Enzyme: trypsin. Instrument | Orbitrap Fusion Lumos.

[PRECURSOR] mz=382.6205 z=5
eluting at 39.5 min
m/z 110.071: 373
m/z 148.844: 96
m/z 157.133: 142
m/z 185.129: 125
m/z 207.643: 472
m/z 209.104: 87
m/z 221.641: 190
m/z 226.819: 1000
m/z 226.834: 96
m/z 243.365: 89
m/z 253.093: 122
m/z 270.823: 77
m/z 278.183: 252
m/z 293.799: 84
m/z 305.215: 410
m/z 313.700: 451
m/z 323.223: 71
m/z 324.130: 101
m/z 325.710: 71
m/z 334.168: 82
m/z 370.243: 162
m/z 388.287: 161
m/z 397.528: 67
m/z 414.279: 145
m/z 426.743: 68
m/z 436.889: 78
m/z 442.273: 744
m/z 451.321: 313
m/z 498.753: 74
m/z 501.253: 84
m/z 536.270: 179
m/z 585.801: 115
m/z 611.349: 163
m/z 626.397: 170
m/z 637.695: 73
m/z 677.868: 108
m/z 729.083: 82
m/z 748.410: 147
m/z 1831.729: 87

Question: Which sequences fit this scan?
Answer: [TMTpro]-HIALVAHDHC[Carbamidomethyl]K[TMTpro]
Match probability: 99%

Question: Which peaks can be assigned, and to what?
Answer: 110.071 [imm(H)]; 157.133 [internal-IA-CO]; 185.129 [internal-IA]; 209.104 [internal-AH]; 221.641 [b1²⁺]; 253.093 [internal-HD]; 278.183 [b2²⁺]; 305.215 [whole tag]; 313.700 [b3²⁺]; 324.130 [internal-AHD]; 334.168 [y5³⁺]; 370.243 [b4²⁺]; 414.279 [a1]; 442.273 [b1]; 451.321 [y1]; 536.270 [y6²⁺]; 585.801 [y7²⁺]; 611.349 [y2]; 626.397 [b3]; 677.868 [y9²⁺]; 748.410 [y3]

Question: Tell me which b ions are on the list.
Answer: b1, b2, b3 and b4.

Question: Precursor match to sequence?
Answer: The deviation from the calculated m/z of 382.6203 is +0.6 ppm.